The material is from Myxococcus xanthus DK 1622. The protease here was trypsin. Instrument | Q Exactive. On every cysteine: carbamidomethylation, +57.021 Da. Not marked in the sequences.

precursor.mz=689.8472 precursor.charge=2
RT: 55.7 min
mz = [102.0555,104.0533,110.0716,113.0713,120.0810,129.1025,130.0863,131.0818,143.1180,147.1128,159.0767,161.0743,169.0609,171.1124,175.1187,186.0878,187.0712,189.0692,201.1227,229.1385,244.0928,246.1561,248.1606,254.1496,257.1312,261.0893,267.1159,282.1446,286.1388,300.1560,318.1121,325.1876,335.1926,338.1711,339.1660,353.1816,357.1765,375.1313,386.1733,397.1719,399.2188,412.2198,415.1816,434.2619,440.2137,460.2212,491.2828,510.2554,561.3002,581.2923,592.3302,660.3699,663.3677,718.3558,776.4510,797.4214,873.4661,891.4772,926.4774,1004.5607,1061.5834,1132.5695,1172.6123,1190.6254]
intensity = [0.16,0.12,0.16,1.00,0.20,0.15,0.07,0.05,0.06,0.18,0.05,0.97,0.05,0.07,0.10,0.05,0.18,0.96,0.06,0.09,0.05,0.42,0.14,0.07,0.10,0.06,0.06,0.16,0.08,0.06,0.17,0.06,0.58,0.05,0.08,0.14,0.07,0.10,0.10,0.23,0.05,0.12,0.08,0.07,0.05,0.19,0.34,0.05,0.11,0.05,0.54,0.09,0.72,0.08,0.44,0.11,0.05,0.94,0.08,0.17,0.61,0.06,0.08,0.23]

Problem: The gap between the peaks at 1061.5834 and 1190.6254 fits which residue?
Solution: They sit 129.0420 apart, and that matches glutamate (E) (residue mass 129.0426).

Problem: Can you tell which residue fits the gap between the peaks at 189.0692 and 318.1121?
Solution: A gap of 129.0429 fits glutamate (E), residue mass 129.0426.

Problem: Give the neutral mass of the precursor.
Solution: 1377.680 Da = 2 × (m/z − 1.00728).

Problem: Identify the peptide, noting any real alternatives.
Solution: GMEGLDLATGVSTK, probability 0.99

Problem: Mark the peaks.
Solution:
| m/z | ion |
|---|---|
| 161.0743 | a2 |
| 189.0692 | b2 |
| 891.4772 | y9 |
| 663.3677 | y7 |
| 1061.5834 | y11 |
| 335.1926 | y3 |
| 592.3302 | y6 |
| 776.4510 | y8 |
| 491.2828 | y5 |
| 1190.6254 | y12 |
| 147.1128 | y1 |
| 187.0712 | internal EG |
| 1004.5607 | y10 |
| 318.1121 | b3 |
| 282.1446 | internal EGL-H2O |
| 102.0555 | imm. E |
| 129.1025 | y1-H2O |
| 248.1606 | y2 |
| 104.0533 | imm. M |
| 375.1313 | b4 |
| 286.1388 | internal GLD |
| 415.1816 | internal EGLD |
| 1172.6123 | y12-H2O |
| 130.0863 | y1-NH3 |
| 434.2619 | y4 |
| 171.1124 | internal GL |
| 300.1560 | internal EGL |
| 261.0893 | internal ME |
| 143.1180 | internal GL-CO |
| 131.0818 | internal TG-CO |
| 159.0767 | internal TG |
| 169.0609 | internal EG-H2O |
| 873.4661 | y9-H2O |